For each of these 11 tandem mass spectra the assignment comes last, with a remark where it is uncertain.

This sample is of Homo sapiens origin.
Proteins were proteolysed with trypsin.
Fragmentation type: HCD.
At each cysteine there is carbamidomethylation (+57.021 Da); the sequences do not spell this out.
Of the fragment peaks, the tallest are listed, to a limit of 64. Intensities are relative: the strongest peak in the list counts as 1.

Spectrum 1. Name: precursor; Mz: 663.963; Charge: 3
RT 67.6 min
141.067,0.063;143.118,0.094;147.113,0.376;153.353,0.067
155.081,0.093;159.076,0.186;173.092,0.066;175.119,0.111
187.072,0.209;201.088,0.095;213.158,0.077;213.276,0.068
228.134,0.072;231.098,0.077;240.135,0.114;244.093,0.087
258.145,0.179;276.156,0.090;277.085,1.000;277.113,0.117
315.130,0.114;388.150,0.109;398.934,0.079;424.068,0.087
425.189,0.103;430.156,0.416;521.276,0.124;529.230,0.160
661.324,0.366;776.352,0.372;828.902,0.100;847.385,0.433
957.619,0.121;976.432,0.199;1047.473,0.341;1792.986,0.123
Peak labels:
175.12 → y1
661.32 → y5
776.35 → y6
847.39 → y7
976.43 → y8
1047.47 → y9
187.07 → b2
315.13 → b3
430.16 → b4
529.23 → b5
159.08 → a2
173.09 → int. AE-CO
201.09 → int. AE
228.13 → int. VQ
244.09 → int. QD
Match: DAQDVQASQAEADQ[+0.9840]QQTR
Confidence: low, 40%
Next best: DAQDVQASQAEADQQQ[+0.9840]TR [very low, 30%]; DAQDVQASQAEADQQ[+0.9840]QTR [very low, 30%]

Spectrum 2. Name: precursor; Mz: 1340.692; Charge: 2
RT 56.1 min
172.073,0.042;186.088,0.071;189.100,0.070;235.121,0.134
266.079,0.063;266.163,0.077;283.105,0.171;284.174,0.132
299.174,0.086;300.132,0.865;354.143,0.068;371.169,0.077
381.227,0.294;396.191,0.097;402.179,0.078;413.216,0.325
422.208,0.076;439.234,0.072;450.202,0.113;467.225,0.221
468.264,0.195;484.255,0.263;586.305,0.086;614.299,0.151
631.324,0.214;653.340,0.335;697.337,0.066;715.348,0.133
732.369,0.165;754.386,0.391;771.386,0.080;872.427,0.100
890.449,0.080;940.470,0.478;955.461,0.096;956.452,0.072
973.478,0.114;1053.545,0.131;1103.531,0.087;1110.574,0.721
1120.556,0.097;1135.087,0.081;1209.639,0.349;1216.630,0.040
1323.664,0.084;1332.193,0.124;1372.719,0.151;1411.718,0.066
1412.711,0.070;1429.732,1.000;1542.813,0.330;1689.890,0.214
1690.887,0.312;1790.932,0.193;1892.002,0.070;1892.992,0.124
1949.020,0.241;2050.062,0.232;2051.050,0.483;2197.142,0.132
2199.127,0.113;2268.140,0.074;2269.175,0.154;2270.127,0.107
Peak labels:
284.17 → y2
381.23 → y3
468.26 → y4
653.34 → y6
754.39 → y7
940.47 → y8
1053.55 → y9
1110.57 → y10
1209.64 → y11
1372.72 → y12
1429.73 → y13
1542.81 → y14
1689.89 → y15
1790.93 → y16
1892.00 → y17
1949.02 → y18
2050.06 → y19
2197.14 → y20
2268.14 → y21
172.07 → b2
300.13 → b3
413.22 → b4
484.26 → b5
631.32 → b6
732.37 → b7
890.45 → b9
266.16 → y2-H2O
1411.72 → y13-H2O
1412.71 → y13-NH3
283.11 → b3-NH3
396.19 → b4-NH3
467.23 → b5-NH3
614.30 → b6-NH3
715.35 → b7-NH3
771.39 → b8-H2O
872.43 → b9-H2O
973.48 → b10-H2O
1120.56 → b11-H2O
1332.19 → precursor-NH3++
186.09 → int. GQ
235.12 → int. PH
299.17 → int. GQI
1690.89 → y15 13C
1892.99 → y17 13C
2051.05 → y19 13C
Match: NGQIAFTGTTFIGYVGLWTGQSPHK
Confidence: very high, 99%
Next best: none in contention
Modified residues: none | Cleavages seen: 21 of 24 | Residues the ladder does not order: N1-G2, G20-Q21, H24-K25

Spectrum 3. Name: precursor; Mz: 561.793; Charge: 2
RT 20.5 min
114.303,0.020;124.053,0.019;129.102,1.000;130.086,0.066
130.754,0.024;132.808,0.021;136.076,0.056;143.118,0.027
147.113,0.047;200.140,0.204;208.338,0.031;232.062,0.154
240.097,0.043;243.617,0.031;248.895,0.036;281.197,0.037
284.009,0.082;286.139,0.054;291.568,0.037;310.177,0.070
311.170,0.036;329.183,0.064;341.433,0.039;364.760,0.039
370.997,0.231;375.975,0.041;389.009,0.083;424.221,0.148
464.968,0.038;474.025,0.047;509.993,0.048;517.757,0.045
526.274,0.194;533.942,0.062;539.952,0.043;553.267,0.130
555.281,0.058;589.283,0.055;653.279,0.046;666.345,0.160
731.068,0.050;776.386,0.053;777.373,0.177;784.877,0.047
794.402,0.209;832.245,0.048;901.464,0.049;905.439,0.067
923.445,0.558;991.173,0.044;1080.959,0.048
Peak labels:
147.11 → y1
310.18 → y2
424.22 → y3
553.27 → y4
666.35 → y5
794.40 → y6
923.45 → y7
526.27 → y8++
200.14 → b2
329.18 → b3
129.10 → y1-H2O
130.09 → y1-NH3
776.39 → y6-H2O
777.37 → y6-NH3
905.44 → y7-H2O
517.76 → y8-NH3++
311.17 → b3-H2O
136.08 → immonium Y
Match: AKEQIENYK
Confidence: very high, 99%
Next best: none in contention
Modified residues: none | Cleavages seen: 8 of 8 | Residues the ladder does not order: none

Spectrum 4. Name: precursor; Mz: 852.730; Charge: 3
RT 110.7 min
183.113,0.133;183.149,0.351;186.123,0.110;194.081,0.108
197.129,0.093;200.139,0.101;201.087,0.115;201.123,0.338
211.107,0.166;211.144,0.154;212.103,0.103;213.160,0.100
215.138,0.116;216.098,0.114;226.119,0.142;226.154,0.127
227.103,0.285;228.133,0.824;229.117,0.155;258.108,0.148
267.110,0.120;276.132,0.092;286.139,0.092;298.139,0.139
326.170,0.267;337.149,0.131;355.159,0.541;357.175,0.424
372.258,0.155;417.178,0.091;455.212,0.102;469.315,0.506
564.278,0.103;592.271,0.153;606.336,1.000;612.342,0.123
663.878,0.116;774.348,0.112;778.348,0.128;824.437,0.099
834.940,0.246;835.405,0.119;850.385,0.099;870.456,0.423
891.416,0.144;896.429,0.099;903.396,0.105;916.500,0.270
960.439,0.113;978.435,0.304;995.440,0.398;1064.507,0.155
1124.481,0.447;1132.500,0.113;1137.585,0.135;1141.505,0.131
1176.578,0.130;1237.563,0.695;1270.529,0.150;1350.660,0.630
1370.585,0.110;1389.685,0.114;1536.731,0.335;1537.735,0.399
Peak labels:
606.34 → y5
835.41 → y7
995.44 → y8
1124.48 → y9
1237.56 → y10
1350.66 → y11
1536.73 → y12
1064.51 → y17++
228.13 → b2
357.18 → b3
211.11 → b2-NH3
200.14 → a2
298.14 → int. EAP
326.17 → int. PID
455.21 → int. PIDE
592.27 → int. PIDEH
778.35 → int. PIDEHW
1537.74 → y12 13C
Match: VQEAPIDEHWIIECNDGVFQR at M+1
Confidence: high, 90%
Next best: none in contention
Modified residues: only the fixed ones | Cleavages seen: 10 of 20 | Residues the ladder does not order: V1-Q2, P5-H9, N15-D16, G17-R21

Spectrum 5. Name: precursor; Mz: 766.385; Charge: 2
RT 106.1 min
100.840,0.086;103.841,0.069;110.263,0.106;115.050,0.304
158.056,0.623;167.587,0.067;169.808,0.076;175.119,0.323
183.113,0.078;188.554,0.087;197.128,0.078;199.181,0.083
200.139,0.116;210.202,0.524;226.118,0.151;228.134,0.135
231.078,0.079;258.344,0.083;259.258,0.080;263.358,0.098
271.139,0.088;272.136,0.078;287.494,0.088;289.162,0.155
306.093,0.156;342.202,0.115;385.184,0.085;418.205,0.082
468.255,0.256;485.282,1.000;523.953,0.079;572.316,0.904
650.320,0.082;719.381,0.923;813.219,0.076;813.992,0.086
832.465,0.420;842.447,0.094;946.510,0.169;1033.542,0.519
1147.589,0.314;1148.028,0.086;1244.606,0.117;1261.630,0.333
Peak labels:
175.12 → y1
289.16 → y2
485.28 → y4
572.32 → y5
719.38 → y6
832.47 → y7
946.51 → y8
1033.54 → y9
1147.59 → y10
1261.63 → y11
158.06 → b1
271.14 → b2
385.18 → b3
272.14 → y2-NH3
468.26 → y4-NH3
1244.61 → y11-NH3
197.13 → int. PV
200.14 → int. LN-CO
228.13 → int. LN
Match: [+43.0058]-NLNNSNLFSPVNR
Confidence: very high, 99%
Next best: none in contention
Modified residues: carbamylation on the N-terminus | Cleavages seen: 11 of 12 | Residues the ladder does not order: P10-V11

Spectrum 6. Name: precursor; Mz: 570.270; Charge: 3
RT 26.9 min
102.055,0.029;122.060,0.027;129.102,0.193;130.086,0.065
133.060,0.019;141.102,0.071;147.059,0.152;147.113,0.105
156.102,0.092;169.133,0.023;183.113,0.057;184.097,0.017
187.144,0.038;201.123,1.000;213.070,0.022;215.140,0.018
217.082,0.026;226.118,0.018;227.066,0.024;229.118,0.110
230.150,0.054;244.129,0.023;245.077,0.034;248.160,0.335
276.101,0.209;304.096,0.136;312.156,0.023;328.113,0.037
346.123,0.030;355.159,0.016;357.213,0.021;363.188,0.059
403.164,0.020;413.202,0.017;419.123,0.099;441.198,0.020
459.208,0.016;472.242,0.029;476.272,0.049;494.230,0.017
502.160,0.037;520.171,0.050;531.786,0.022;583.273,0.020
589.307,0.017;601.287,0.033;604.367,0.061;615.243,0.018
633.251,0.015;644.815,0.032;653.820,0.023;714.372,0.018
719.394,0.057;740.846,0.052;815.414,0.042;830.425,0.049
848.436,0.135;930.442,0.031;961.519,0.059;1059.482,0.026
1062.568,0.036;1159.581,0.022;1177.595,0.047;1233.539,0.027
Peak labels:
147.11 → y1
248.16 → y2
363.19 → y3
476.27 → y4
604.37 → y5
719.39 → y6
848.44 → y7
961.52 → y8
1062.57 → y9
531.79 → y9++
1177.60 → y10
653.82 → y11++
403.16 → b3
1233.54 → b10
129.10 → y1-H2O
130.09 → y1-NH3
230.15 → y2-H2O
830.43 → y7-H2O
1159.58 → y10-H2O
644.82 → y11-H2O++
244.13 → a2
328.11 → int. EDT-H2O
346.12 → int. EDT
357.21 → int. DKL
459.21 → int. EDTI
472.24 → int. DKLD
102.06 → immonium E
Match: [+43.0058]-DIMEDTIEDKLDTK
Confidence: very high, 99%
Next best: none in contention
Modified residues: carbamylation on the N-terminus | Cleavages seen: 11 of 13 | Residues the ladder does not order: D1-M3

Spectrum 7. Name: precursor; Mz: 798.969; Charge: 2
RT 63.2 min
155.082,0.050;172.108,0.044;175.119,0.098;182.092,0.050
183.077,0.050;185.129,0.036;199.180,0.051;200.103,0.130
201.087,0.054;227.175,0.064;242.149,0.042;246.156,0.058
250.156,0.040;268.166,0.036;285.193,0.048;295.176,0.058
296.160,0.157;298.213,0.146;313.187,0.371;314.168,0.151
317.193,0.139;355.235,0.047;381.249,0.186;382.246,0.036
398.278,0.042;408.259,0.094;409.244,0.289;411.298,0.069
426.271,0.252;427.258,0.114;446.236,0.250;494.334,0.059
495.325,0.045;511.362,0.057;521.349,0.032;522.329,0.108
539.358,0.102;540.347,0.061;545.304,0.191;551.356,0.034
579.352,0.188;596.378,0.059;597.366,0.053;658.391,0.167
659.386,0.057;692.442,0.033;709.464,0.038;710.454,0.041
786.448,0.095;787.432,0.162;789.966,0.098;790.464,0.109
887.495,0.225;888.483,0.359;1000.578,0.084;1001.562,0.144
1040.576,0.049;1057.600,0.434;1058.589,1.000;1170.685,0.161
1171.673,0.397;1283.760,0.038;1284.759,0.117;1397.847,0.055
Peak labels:
175.12 → y1
246.16 → y2
317.19 → y3
446.24 → y4
545.30 → y5
658.39 → y6
787.43 → y7
888.48 → y8
1001.56 → y9
1058.59 → y10
1171.67 → y11
1284.76 → y12
1397.85 → y13
200.10 → b2
313.19 → b3
426.27 → b4
539.36 → b5
596.38 → b6
709.46 → b7
1040.58 → y10-H2O
182.09 → b2-H2O
183.08 → b2-NH3
295.18 → b3-H2O
296.16 → b3-NH3
408.26 → b4-H2O
409.24 → b4-NH3
521.35 → b5-H2O
522.33 → b5-NH3
579.35 → b6-NH3
692.44 → b7-NH3
172.11 → a2
285.19 → a3
398.28 → a4
511.36 → a5
789.97 → precursor-H2O++
790.46 → precursor-NH3++
185.13 → int. AL
199.18 → int. LL-CO
201.09 → int. EA
227.18 → int. LL
298.21 → int. ALL
411.30 → int. ALLL
Match: QALLLGLTQ[+0.9840]LVEAAR
Confidence: very high, 99%
Next best: none in contention
Modified residues: deamidation on Q9 | Cleavages seen: 13 of 14 | Residues the ladder does not order: Q1-A2

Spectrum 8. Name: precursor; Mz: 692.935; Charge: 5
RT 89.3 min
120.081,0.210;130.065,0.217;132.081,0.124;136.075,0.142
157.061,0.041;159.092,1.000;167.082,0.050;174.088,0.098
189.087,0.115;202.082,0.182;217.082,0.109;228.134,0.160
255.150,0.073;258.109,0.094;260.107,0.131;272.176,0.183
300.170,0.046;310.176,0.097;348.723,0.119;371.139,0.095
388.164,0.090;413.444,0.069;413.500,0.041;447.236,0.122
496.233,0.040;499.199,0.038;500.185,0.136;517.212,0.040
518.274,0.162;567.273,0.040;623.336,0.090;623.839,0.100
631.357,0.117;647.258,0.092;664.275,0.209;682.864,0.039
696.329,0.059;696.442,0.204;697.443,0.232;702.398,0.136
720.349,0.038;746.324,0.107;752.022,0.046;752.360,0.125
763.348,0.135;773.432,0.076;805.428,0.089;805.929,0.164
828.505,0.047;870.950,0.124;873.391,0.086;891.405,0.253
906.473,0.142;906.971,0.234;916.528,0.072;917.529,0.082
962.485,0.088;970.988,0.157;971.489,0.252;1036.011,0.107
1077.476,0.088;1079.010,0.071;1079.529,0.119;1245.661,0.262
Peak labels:
310.18 → y2
447.24 → y3
518.27 → y4
631.36 → y5
702.40 → y6
773.43 → y7
1245.66 → y11
623.34 → y11++
805.43 → y14++
870.95 → y15++
906.47 → y16++
970.99 → y17++
260.11 → b2
388.16 → b3
517.21 → b4
664.28 → b5
763.35 → b6
891.41 → b7
1077.48 → b8
682.86 → y12-H2O++
962.49 → y17-NH3++
371.14 → b3-NH3
499.20 → b4-H2O
500.19 → b4-NH3
746.32 → b6-NH3
873.39 → b7-H2O
174.09 → int. NS-CO
189.09 → int. SE-CO
202.08 → int. NS
217.08 → int. SE
228.13 → int. VQ
258.11 → int. QE
272.18 → int. WL-CO
300.17 → int. WL
496.23 → int. MNLH
120.08 → immonium F
136.08 → immonium Y
159.09 → immonium W
623.84 → y11++ 13C
805.93 → y14++ 13C
906.97 → y16++ 13C
971.49 → y17++ 13C
Match: QMQEFVQWLNSEEAMNLHPVEFAALAHYK
Confidence: very high, 99%
Next best: none in contention
Modified residues: none | Cleavages seen: 18 of 28 | Residues the ladder does not order: Q1-M2, L9-E12, N16-H18, P19-F22, Y28-K29

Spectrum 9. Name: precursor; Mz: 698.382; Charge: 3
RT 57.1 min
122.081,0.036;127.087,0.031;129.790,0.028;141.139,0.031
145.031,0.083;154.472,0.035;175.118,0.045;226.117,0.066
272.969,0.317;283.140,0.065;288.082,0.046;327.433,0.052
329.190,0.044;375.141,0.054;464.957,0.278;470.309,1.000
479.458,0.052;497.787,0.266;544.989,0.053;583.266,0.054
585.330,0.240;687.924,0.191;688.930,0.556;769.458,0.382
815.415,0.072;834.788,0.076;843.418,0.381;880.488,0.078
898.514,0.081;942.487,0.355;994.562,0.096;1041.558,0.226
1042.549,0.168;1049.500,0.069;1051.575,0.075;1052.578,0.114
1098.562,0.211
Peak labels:
175.12 → y1
470.31 → y4
585.33 → y5
769.46 → y7
994.56 → y9
497.79 → y9++
1051.58 → y10
583.27 → b6
843.42 → b8
942.49 → b9
1041.56 → b10
1098.56 → b11
880.49 → y8-NH3
226.12 → int. PQ
283.14 → int. GPQ
1052.58 → y10 13C
Match: AVGMHSFLVVGPQALDPVVR at M+1
Confidence: high, 90%
Next best: none in contention
Modified residues: none | Cleavages seen: 9 of 19 | Residues the ladder does not order: A1-S6, F7-L8, P12-Q13, A14-L15, P17-V19

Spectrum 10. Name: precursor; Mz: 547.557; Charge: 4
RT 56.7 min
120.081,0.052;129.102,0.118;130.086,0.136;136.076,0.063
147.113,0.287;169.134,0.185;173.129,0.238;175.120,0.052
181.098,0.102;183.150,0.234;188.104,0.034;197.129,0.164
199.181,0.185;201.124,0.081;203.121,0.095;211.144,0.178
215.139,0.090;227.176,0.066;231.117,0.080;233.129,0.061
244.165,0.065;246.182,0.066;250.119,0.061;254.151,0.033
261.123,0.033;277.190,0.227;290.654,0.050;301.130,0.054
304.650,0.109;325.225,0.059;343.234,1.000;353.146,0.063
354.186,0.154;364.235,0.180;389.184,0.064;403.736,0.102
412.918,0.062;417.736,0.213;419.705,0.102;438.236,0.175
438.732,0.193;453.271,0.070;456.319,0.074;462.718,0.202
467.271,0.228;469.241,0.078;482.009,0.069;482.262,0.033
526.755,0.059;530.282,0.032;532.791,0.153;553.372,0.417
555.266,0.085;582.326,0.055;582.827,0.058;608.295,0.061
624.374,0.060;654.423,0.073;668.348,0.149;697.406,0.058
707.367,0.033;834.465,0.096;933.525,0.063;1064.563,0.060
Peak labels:
147.11 → y1
246.18 → y2
343.23 → y3
456.32 → y4
553.37 → y5
277.19 → y5++
654.42 → y6
227.18 → b2
364.24 → b3
697.41 → b6
834.47 → b7
417.74 → b7++
933.53 → b8
467.27 → b8++
532.79 → b9++
582.33 → b10++
668.35 → b12++
129.10 → y1-H2O
130.09 → y1-NH3
325.23 → y3-H2O
199.18 → a2
169.13 → int. PV-CO
183.15 → int. PI-CO
197.13 → int. PV
203.12 → int. VM-CO
211.14 → int. PI
231.12 → int. VM
301.13 → int. HY
136.08 → immonium Y
582.83 → b10++ 13C
Match: LLHYLGHVMVN[+0.9840]GPTTPIPVK
Confidence: very high, 99%
Next best: none in contention
Modified residues: deamidation on N11 | Cleavages seen: 14 of 19 | Residues the ladder does not order: Y4-G6, N11-G12, P13-T14

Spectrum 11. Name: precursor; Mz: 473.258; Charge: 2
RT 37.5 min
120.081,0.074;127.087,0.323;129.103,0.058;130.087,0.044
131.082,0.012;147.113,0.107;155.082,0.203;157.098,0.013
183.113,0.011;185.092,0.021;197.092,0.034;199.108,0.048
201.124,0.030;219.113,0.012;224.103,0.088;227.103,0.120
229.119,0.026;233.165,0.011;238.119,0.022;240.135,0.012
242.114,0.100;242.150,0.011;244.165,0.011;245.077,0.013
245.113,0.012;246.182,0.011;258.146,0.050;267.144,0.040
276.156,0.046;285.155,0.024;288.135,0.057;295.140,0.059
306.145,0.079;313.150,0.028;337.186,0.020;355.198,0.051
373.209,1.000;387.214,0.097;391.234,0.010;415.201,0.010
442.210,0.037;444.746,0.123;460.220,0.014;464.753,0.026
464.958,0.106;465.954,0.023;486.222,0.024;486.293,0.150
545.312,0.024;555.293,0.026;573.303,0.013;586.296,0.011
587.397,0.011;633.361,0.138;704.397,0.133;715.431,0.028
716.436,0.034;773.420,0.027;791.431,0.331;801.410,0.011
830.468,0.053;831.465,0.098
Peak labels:
147.11 → y1
276.16 → y2
373.21 → y3
486.29 → y4
633.36 → y5
704.40 → y6
791.43 → y7
444.75 → y8++
155.08 → b2
242.11 → b3
313.15 → b4
460.22 → b5
573.30 → b6
129.10 → y1-H2O
130.09 → y1-NH3
258.15 → y2-H2O
355.20 → y3-H2O
773.42 → y7-H2O
387.21 → y7-H2O++
224.10 → b3-H2O
295.14 → b4-H2O
442.21 → b5-H2O
555.29 → b6-H2O
127.09 → a2
285.16 → a4
545.31 → a6
157.10 → int. PS-CO
185.09 → int. PS
199.11 → int. PE-CO
219.11 → int. AF
227.10 → int. PE
288.14 → int. SAF-H2O
306.15 → int. SAF
120.08 → immonium F
Match: GPSAFIPEK
Confidence: very high, 99%
Next best: none in contention
Modified residues: none | Cleavages seen: 8 of 8 | Residues the ladder does not order: none